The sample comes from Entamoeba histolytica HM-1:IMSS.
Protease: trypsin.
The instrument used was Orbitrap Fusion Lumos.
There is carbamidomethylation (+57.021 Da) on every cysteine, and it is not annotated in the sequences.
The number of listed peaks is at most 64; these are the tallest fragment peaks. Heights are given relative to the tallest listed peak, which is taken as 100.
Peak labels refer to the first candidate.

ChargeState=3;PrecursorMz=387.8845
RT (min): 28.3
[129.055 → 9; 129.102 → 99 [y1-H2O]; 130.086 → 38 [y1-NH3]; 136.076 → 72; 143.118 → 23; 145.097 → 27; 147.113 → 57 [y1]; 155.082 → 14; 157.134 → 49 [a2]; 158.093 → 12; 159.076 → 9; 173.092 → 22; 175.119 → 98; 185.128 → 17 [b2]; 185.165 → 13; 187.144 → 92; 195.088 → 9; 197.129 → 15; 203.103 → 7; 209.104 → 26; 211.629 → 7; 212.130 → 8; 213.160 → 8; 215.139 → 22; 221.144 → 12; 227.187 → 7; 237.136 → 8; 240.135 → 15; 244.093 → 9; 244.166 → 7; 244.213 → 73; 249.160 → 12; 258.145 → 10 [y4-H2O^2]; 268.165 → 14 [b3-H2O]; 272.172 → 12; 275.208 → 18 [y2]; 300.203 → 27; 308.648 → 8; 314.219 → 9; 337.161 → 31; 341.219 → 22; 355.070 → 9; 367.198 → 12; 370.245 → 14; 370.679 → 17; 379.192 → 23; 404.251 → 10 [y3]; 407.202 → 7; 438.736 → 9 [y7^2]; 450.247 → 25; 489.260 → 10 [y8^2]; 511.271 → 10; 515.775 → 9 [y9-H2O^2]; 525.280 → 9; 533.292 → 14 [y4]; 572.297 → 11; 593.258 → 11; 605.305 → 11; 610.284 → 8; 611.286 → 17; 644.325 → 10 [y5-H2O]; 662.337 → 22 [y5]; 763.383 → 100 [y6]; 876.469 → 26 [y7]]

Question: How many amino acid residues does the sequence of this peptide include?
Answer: A total of 10 residues.

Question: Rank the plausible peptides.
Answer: IATLTEEEKK
Match probability: 99%
Probable co-eluting peptide: AHQLVNEGYK (3+, m/z 386.87): b2 209.10, b3 337.16, y3 367.20, b4 450.25, y5 610.28